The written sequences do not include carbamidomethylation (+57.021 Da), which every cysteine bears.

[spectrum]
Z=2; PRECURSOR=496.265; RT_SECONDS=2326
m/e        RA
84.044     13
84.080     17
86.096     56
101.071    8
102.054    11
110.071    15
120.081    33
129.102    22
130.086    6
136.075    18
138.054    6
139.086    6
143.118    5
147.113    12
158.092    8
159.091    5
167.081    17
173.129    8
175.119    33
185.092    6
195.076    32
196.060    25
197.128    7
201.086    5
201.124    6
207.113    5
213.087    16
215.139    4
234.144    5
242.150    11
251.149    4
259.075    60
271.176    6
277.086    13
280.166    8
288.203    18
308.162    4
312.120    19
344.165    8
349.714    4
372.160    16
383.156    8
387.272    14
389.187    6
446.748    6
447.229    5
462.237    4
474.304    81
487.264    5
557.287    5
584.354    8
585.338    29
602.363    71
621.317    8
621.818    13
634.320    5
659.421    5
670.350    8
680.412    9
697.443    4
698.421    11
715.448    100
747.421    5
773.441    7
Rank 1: EM(+15.99)LQSVLR
Reliability: 0.99
Modified residues: oxidation on M2; Matched intensity: 60%; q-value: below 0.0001; Protein's organism: Toxoplasma gondii; Neutral mass: 990.515 Da
Interpreted peaks: 84.044 [imm. E-H2O] | 86.096 [imm. L/I] | 101.071 [imm. Q] | 102.054 [a1] | 158.092 [y1-NH3] | 175.119 [y1] | 213.087 [b2-CH4SO] | 242.150 [internal-LQ] | 259.075 [b2-H2O] | 271.176 [y2-NH3] | 277.086 [b2] | 288.203 [y2] | 349.714 [y6-NH3^2+] | 372.160 [b3-H2O] | 387.272 [y3] | 389.187 [internal-M(+15.99)LQ] | 474.304 [y4] | 487.264 [precursor-H2O^2+] | 584.354 [y5-H2O] | 585.338 [y5-NH3] | 602.363 [y5] | 697.443 [y6-H2O] | 698.421 [y6-NH3] | 715.448 [y6]

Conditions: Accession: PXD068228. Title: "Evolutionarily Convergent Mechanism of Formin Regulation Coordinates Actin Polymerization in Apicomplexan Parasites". Derived from Toxoplasma gondii ME49. Sample details: strain: ME49; extract: in-gel tryptic digest. Digestion was done with trypsin. Acquisition was done on Orbitrap Eclipse.